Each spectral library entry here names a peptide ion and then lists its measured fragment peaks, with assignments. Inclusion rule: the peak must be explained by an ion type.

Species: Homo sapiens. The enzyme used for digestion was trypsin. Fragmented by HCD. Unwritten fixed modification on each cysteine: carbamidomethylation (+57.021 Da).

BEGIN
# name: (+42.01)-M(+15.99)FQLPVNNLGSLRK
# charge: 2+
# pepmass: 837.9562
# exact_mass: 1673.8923
Peak m/z	RelativeIntensity	label
120.081	332	immonium F
129.102	369	y1-H2O
130.086	56	y1-NH3
147.113	92	y1
162.058	33	a1
169.134	43	internal PV-CO
173.129	26	internal SL-CO
183.149	29	internal LP-CO
190.053	714	b1
197.128	40	internal PV
201.123	109	internal SL
211.144	28	internal LP
214.155	32	internal QL-CO
242.149	40	internal QL
273.123	47	b2-CH4SO
276.134	537	internal FQ
311.172	28	internal PVN
337.122	112	b2
389.218	54	internal FQL
401.181	87	b3-CH4SO
465.180	160	b3
514.266	54	b4-CH4SO
549.330	42	y10++
560.355	66	y5
578.265	87	b4
605.871	31	y11++
743.423	25	y13++
787.479	38	y7
901.522	82	y8
1000.585	38	y9
1080.617	93	y10-NH3
1097.644	999	y10
1210.732	151	y11
1338.781	30	y12
1485.839	42	y13
END
Assignment confidence: 98%

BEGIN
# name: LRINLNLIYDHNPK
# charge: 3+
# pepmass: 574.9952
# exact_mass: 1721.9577
Peak m/z	RelativeIntensity	label
110.072	307	immonium H
129.103	132	y1-H2O
130.087	88	y1-NH3
136.076	251	immonium Y
147.113	103	y1
200.140	47	internal IN-CO
228.135	77	internal IN
244.166	94	y2
248.138	47	y4++
252.110	243	internal HN
253.094	61	internal DH
253.167	74	b2-NH3
270.193	51	b2
305.706	40	b5++
341.183	56	y3-NH3
354.214	55	b6-NH3++
358.210	160	y3
362.728	112	b6++
367.137	90	internal DHN
387.184	138	y6++
416.158	141	internal YDH
419.270	72	b7++
443.726	49	y7++
478.242	40	y4-NH3
495.269	306	y4
497.321	350	b4
530.201	343	internal YDHN
582.411	123	a5
610.297	138	y5
610.406	295	b5
696.454	64	a6
707.422	49	b6-NH3
724.449	999	b6
755.350	58	y6-H2O
773.360	714	y6
809.539	424	a7
820.505	53	b7-NH3
837.533	654	b7
886.444	239	y7
922.623	74	a8
950.619	106	b8
1228.706	51	b10
END
Assignment confidence: 99%

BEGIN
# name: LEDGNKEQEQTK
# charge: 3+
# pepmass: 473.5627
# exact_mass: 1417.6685
Peak m/z	RelativeIntensity	label
102.054	171	immonium E
129.102	429	y1-H2O
130.085	104	y1-NH3
147.112	296	y1
215.138	898	a2
243.133	265	b2
248.160	321	y2
359.191	88	y3-NH3
376.219	115	y3
502.745	94	y8++
505.256	91	y4
531.261	419	y9++
579.769	119	y10-H2O++
580.262	227	y10-NH3++
588.776	999	y10++
633.315	209	y5
644.290	598	y11-H2O++
653.294	680	y11++
762.362	288	y6
END
Assignment confidence: 99%

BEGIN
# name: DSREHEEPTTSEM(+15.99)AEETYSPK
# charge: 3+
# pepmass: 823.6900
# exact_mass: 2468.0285
Peak m/z	RelativeIntensity	label
102.056	320	immonium E
110.072	664	immonium H
112.087	64	immonium R-NH3
129.102	999	y1-H2O
130.086	196	y1-NH3
136.076	436	immonium Y
147.113	395	y1
157.097	66	y3-H2O++
171.113	176	internal PT-CO
181.097	74	internal PT-H2O
185.092	74	internal SP
199.071	79	internal SE-H2O
199.106	59	internal PT
217.082	70	internal SE
226.155	152	y2-H2O
244.165	532	y2
313.138	150	b5++
331.198	318	y3
377.660	390	b6++
442.180	378	b7++
490.706	241	b8++
532.223	208	b9-H2O++
595.305	63	y5
608.247	65	b5-NH3
625.268	392	b5
724.349	186	y6
754.304	249	b6
853.391	159	y7
855.362	291	a7
883.353	855	b7
924.436	243	y8
1007.466	170	y9-CH4SO
1081.448	70	b9
1223.542	59	y11-CH4SO
1224.555	63	y11-CH4SO isotope
END
Assignment confidence: 90%